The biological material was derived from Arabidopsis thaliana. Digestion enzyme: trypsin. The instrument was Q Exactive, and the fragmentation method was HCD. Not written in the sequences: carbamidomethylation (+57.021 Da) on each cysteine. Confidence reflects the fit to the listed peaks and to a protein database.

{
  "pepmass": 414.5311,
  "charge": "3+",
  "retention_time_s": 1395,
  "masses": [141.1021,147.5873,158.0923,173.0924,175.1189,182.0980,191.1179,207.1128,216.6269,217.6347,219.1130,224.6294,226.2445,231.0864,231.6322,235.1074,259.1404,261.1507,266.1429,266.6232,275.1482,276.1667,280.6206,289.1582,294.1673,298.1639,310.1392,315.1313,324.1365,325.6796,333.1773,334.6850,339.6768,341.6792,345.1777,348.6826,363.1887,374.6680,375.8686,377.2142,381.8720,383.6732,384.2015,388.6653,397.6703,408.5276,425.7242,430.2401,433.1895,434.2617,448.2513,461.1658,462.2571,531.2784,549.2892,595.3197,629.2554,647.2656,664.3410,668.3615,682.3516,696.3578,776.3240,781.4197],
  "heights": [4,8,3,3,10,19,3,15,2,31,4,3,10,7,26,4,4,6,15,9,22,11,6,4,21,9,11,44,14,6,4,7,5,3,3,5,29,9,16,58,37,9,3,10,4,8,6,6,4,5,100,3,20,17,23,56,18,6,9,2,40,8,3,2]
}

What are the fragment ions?
175.1189 (y1 +R) | 276.1667 (y2 +T) | 377.2142 (y3 +T) | 448.2513 (y4 +A) | 224.6294 (y4++) | 595.3197 (y5 +F) | 298.1639 (y5++) | 682.3516 (y6 +S) | 341.6792 (y6++) | 781.4197 (y7 +V) | 294.1673 (b2 +RH) | 147.5873 (b2++) | 461.1658 (b3 +S[+79.9663]) | 231.0864 (b3++) | 280.6206 (b4++ +V) | 647.2656 (b5 +S) | 324.1365 (b5++) | 397.6703 (b6++ +F) | 433.1895 (b7++ +A) | 158.0923 (y1-NH3) | 259.1404 (y2-NH3) | 430.2401 (y4-H2O) | 289.1582 (y5-H2O++) | 664.3410 (y6-H2O) | 425.7242 (y8-H3PO4++) | 363.1887 (b3-H3PO4) | 182.0980 (b3-H3PO4++) | 462.2571 (b4-H3PO4) | 231.6322 (b4-H3PO4++) | 549.2892 (b5-H3PO4) | 629.2554 (b5-H2O) | 275.1482 (b5-H3PO4++) | 315.1313 (b5-H2O++) | 696.3578 (b6-H3PO4) | 776.3240 (b6-H2O) | 348.6826 (b6-H3PO4++) | 388.6653 (b6-H2O++) | 384.2015 (b7-H3PO4++) | 381.8720 (parent-H3PO4+++) | 408.5276 (parent-H2O+++) | 173.0924 (internal AT) | 191.1179 (internal FA-CO) | 207.1128 (internal SF-CO) | 219.1130 (internal FA) | 235.1074 (internal SF)

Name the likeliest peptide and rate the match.
RHS[+79.9663]VSFATTR (0.99)

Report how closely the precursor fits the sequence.
Taking 414.5311 as the calculated m/z, the error equals +0.1 ppm.